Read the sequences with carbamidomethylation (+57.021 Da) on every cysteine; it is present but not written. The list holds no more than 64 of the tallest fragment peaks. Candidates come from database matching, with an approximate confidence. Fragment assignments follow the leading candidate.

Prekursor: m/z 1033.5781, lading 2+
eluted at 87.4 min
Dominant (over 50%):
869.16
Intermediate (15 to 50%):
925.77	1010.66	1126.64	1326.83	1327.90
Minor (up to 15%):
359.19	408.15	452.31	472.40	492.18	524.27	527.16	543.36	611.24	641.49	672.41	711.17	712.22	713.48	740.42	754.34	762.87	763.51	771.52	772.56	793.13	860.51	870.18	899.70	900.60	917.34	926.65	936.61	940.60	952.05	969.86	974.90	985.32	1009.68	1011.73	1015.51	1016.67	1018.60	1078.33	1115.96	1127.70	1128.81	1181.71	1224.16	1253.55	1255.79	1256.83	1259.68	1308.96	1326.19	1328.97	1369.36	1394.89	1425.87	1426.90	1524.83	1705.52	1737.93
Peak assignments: y3 +LAR 359.19; y4 +I 472.40; y5 +A 543.36; y6 +E 672.41; y7 +V 771.52; y8 +K 899.70; y10 +VQ 1126.64; y11 +E 1255.79; y12 +A 1326.83; y13 +V 1425.87; y13²⁺ 713.48; y14 +V 1524.83; y16²⁺ +PD 869.16; y17²⁺ +I 925.77; b6 641.49; b7 +V 740.42; b9 +AE 940.60; b13 1394.89; y9-H2O 1009.68; y9-NH3 1010.66; y12-H2O 1308.96; b5-H2O 524.27; y7 isotope 772.56; y8 isotope 900.60; y9-NH3 isotope 1011.73; y10 isotope 1127.70; y12 isotope 1327.90; y13 isotope 1426.90
Interpretation: TDIPDVVAEVQKVEAILAR 0.99
Modified residues: none | Calculated monoisotopic mass: 2065.1419 Da | Matched intensity: 64% | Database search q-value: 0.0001 | Protein: Uncharacterized protein (Tb03.5L5.530, Q580U0) | Species: Trypanosoma brucei | Neutral mass: 2065.142 Da | Order taken from the database: T1-D2, P4-D5, V10-Q11, L17-R19

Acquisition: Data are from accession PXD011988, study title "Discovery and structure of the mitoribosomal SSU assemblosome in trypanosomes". The sample under study is from Trypanosoma brucei brucei TREU927. Experimental condition: strain: TREU927; material: affinity-purified mitoribosomal small subunit assembly intermediate. Protease: trypsin. MS used: LTQ Orbitrap Elite. MS2 resolution: low (0.5 m/z tolerance).